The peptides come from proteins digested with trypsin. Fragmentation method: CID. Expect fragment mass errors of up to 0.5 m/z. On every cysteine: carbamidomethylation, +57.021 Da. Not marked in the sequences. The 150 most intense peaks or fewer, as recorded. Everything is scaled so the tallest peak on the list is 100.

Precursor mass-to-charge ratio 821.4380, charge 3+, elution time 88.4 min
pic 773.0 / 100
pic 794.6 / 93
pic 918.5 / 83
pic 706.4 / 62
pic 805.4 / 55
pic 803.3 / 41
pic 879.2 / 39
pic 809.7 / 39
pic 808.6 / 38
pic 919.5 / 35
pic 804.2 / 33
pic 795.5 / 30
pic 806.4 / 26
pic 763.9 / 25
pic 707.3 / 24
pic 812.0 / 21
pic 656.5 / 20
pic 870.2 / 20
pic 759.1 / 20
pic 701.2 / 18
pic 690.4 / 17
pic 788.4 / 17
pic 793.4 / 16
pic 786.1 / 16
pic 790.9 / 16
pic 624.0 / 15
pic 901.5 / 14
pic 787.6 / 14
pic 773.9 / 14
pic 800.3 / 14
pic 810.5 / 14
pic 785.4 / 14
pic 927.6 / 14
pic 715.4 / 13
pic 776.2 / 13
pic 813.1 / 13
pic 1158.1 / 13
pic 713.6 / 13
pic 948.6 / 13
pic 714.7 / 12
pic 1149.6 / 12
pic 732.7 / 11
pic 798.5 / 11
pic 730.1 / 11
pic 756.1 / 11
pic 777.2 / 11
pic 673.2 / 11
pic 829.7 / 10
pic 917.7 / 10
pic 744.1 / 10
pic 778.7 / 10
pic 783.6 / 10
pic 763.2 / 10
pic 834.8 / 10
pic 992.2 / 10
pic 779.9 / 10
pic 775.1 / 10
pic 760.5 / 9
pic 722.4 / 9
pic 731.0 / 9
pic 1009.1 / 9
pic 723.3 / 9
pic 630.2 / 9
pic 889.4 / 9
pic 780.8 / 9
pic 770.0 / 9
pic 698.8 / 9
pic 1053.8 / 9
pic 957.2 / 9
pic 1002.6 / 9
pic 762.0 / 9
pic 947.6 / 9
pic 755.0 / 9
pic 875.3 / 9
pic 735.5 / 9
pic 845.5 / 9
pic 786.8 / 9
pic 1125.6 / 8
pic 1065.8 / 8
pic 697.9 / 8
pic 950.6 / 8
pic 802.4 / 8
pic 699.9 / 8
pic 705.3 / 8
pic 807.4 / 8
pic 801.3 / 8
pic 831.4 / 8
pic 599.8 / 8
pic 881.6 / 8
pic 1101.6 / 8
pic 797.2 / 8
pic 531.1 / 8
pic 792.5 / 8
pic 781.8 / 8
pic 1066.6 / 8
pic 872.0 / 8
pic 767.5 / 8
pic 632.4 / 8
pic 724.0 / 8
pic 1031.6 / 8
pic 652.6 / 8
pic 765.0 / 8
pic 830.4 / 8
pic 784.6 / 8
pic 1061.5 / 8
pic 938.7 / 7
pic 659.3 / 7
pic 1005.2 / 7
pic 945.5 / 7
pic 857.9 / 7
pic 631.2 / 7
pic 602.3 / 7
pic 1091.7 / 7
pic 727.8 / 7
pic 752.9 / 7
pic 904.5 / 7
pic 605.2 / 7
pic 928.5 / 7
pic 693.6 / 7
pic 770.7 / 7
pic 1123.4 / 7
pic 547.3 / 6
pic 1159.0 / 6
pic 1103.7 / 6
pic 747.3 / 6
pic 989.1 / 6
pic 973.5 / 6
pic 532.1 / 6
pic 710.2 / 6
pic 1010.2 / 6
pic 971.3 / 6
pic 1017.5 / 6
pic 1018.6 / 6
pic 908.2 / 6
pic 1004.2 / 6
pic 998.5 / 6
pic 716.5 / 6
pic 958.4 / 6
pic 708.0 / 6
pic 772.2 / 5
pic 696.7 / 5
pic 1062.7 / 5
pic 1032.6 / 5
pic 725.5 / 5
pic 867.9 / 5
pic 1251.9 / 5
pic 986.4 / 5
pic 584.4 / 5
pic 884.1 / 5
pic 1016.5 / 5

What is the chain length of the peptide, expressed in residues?
Peptide length = 23 residues.

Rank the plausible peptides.
- SLTNDVTVADTVTNIIVPTFDVK (secure)

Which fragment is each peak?
624.0 y11^2 | 630.2 b6 | 706.4 y6 | 707.3 y6 iso1 | 773.0 b15^2 | 805.4 y7 | 806.4 y7 iso1 | 829.7 b16^2 | 830.4 b8 | 879.2 b17^2 | 901.5 b9 or y8-17 | 918.5 y8 | 919.5 y8 iso1 | 927.6 b18^2 | 1016.5 b10 | 1031.6 y9 | 1032.6 y9 iso1

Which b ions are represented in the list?
b6, b8, b10, b15, b16, b17 and b18.

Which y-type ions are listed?
y6, y7, y8, y9 and y11.